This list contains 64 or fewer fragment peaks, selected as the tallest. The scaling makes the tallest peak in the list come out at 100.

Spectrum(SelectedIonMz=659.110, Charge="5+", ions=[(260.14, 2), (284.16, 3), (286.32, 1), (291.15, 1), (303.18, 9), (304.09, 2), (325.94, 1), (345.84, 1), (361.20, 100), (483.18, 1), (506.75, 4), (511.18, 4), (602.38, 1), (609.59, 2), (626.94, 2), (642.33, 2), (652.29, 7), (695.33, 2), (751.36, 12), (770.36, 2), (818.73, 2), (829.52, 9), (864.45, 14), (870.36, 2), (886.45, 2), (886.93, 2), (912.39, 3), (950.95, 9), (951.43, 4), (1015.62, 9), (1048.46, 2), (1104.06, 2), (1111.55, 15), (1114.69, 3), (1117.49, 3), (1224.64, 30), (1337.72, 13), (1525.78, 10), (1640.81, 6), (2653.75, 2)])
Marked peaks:
- 361.20: y(2)+
- 1224.64: y(9)+
- 1111.55: y(8)+
- 1337.72: y(10)+
- 1525.78: y(12)+
- 950.95: y(15)++
- 1640.81: y(13)+
- 511.18: internal-DEEH
- 506.75: y(7)++
- 912.39: b(16)++
- 260.14: internal-MK
- 304.09: internal-MDG
Hits:
#1 SQDEEHIGHVMKEMDGMIIVWGHRDWR (0.90)
Chemical formula: C142H215N43O42S3 | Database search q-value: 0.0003 | Protein match: Uncharacterized protein (NVIE_010650, A0A060HNZ6) | Residues: 109-135 | Order not fixed by the main ion series: S1-K12, E13-M14, W21-D25, W26-R27

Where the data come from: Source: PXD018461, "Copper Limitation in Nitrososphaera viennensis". Sample organism: Nitrososphaera viennensis EN76. Conditions of this sample: strain: EN76; material: cells; treatment: copper limitation (TETA chelator); time: 13 days; extract: TRIzol protein extract. Protein digestion was performed with trypsin. The peptides were measured on Q Exactive Plus. The peak lists were processed by MaxQuant, which moves fragments of known charge to their 1+ m/z.